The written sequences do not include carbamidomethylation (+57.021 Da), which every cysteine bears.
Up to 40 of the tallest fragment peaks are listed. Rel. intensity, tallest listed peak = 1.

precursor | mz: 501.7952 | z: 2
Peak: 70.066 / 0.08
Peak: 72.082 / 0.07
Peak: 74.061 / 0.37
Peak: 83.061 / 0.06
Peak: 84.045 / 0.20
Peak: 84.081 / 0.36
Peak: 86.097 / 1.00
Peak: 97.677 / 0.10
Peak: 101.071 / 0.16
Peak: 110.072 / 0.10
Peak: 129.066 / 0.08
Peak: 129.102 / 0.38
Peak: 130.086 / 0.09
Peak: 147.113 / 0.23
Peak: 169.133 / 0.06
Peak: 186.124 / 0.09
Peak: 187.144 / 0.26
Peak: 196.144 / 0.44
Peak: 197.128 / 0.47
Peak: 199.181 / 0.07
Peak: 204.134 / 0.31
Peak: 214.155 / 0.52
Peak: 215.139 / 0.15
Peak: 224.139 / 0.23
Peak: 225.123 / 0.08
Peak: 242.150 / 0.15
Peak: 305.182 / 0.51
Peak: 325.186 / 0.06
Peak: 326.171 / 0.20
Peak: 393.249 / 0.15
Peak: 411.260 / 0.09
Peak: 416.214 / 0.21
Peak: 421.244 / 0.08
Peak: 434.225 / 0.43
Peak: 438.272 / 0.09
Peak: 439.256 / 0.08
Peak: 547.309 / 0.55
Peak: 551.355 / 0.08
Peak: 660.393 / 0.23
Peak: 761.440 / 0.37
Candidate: QLTLIETGK
Posterior probability: 99%
Runners-up: none close
Modifications: none; Elemental formula: C44H79N11O15; Monoisotopic mass: 1001.5757 Da; Precursor mass error: +0.1 ppm; Neutral mass: 1001.576 Da; Residues the ladder does not order: Q1-L2
Peaks accounted for: 74.061 -> immonium T | 84.045 -> immonium E-H2O | 84.081 -> immonium K-NH3 | 86.097 -> immonium L/I | 101.071 -> a1 | 129.102 -> y1-H2O | 130.086 -> y1-NH3 | 147.113 -> y1 | 186.124 -> y2-H2O | 187.144 -> int LT-CO | 197.128 -> int LT-H2O | 204.134 -> y2 | 214.155 -> a2 | 215.139 -> int LT | 224.139 -> b2-H2O | 225.123 -> b2-NH3 | 242.150 -> b2 | 305.182 -> y3 | 325.186 -> b3-H2O | 326.171 -> b3-NH3 | 416.214 -> y4-H2O | 434.225 -> y4 | 438.272 -> b4-H2O | 439.256 -> b4-NH3 | 547.309 -> y5 | 551.355 -> b5-H2O | 660.393 -> y6 | 761.440 -> y7

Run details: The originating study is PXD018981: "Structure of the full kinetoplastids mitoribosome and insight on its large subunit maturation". Species listed for the study: Leishmania tarentolae and Trypanosoma cruzi cruzi. The protease here was trypsin. The instrument was Q Exactive, and the fragmentation method was HCD.